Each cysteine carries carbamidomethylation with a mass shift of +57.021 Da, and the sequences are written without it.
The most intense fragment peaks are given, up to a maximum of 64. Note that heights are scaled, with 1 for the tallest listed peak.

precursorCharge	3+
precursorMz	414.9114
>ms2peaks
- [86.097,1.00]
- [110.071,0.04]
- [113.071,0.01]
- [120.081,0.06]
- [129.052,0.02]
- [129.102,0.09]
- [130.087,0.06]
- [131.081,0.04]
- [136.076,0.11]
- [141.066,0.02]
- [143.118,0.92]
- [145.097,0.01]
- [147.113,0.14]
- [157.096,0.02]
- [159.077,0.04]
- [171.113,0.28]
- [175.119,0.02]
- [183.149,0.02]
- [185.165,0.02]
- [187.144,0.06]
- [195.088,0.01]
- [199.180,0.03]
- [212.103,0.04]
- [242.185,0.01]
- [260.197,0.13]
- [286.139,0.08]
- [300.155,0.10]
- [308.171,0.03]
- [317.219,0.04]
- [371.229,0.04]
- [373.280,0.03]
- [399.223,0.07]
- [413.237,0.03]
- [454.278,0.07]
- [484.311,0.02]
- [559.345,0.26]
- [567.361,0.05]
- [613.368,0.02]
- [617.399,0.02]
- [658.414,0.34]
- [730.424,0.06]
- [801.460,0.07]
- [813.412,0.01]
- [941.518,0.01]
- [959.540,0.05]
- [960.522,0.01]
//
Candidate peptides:
  LGLGTAYIHGIK, 0.99
Modified residues: none
Error: -0.7 ppm
Share of listed intensity explained: 69%
Cleavages seen: 8 of 11
Source protein: Dolichol-phosphate mannosyltransferase subunit 1 (Dpm1, O70152)
Protein positions: 96-107
Organism: Mus musculus
Order not fixed by the main ion series: L1-G2, L3-T5
Fragment assignments: y1 +K (147.113), y2 +I (260.197), y3 +G (317.219), y4 +H (454.278), y5 +I (567.361), y6 +Y (730.424), y7 +A (801.460), b2 +LG (171.113), y1-H2O (129.102), y1-NH3 (130.087), y2-H2O (242.185), y9-H2O (941.518), a2 (143.118), int(GT-CO) (131.081), int(GT-H2O) (141.066), int(GT) (159.077), int(HG) (195.088), int(IHG) (308.171), imm(L/I) (86.097), imm(H) (110.071), imm(Y) (136.076)

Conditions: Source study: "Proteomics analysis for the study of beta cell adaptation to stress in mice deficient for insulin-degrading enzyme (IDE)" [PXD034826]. In terms of species, the sample is from Mus musculus. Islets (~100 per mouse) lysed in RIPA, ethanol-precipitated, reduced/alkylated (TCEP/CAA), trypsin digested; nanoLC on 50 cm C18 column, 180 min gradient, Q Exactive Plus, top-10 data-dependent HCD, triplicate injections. Sample details: strain: NOD; material: pancreatic islets. Digestion: trypsin. Charge deconvolution was applied to those fragments whose charge was readable.